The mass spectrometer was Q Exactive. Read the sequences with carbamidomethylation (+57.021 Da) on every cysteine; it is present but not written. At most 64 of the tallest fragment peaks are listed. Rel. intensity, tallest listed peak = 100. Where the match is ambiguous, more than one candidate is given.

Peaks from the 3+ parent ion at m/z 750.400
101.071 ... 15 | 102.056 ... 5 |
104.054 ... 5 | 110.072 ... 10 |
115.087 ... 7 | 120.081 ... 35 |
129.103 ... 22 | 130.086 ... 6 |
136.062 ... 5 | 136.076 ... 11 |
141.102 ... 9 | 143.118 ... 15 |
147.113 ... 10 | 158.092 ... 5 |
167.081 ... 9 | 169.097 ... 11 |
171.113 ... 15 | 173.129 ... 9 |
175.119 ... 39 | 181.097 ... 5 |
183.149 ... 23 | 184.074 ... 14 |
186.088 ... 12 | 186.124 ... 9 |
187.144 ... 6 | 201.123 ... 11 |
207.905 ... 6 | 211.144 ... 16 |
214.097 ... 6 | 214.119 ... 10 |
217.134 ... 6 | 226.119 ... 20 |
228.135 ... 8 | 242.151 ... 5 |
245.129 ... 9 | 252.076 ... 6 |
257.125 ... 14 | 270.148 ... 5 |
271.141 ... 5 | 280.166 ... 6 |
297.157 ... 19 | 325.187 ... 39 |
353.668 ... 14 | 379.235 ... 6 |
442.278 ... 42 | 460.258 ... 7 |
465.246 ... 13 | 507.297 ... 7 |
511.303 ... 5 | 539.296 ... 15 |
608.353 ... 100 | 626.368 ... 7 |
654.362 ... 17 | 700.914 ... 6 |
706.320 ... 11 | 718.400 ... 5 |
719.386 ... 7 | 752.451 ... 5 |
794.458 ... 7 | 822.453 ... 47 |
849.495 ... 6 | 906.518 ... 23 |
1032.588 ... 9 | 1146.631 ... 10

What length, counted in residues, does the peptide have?
Length: 21 residues.

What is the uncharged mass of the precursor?
2248.178 Da, calculated as (m/z − 1.00728) × 3.

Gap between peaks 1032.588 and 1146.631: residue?
The residue mass of asparagine (N) is 114.043, which matches the gap of 114.043.

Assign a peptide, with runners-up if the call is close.
FPLPQAPAPLNVGLQPS[Phospho]PAVR - secure, 99%

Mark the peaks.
{"Q immonium": 101.071, "F immonium": 120.081, "internal AP-CO": 141.102, "internal GL-CO": 143.118, "y_1-NH3": 158.092, "internal AP": 169.097, "internal GL": 171.113, "y_1": 175.119, "internal PL-CO": 183.149, "internal NV-CO": 186.124, "internal PL": 211.144, "internal NV": 214.119, "a_2": 217.134, "internal PQ": 226.119, "internal LN": 228.135, "internal LQ": 242.151, "b_2": 245.129, "internal NVG": 271.141, "internal PQA": 297.157, "internal PLN": 325.187, "y_6^2": 353.668, "internal PAPL": 379.235, "y_4": 442.278, "internal PQAPA": 465.246, "internal PLPQA": 507.297, "y_5-H3PO4": 511.303, "y_6-H3PO4": 608.353, "a_6": 626.368, "b_6": 654.362, "a_8": 794.458, "b_8": 822.453, "y_8-H3PO4": 849.495, "y_9-H3PO4": 906.518, "b_10": 1032.588, "b_11": 1146.631}

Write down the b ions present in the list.
b2, b6, b8, b10 and b11.

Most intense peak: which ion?
Identity of m/z 608.353: y_6-H3PO4 - the last 6 residues (PSPAVR), charge 1+ after loss of phosphoric acid.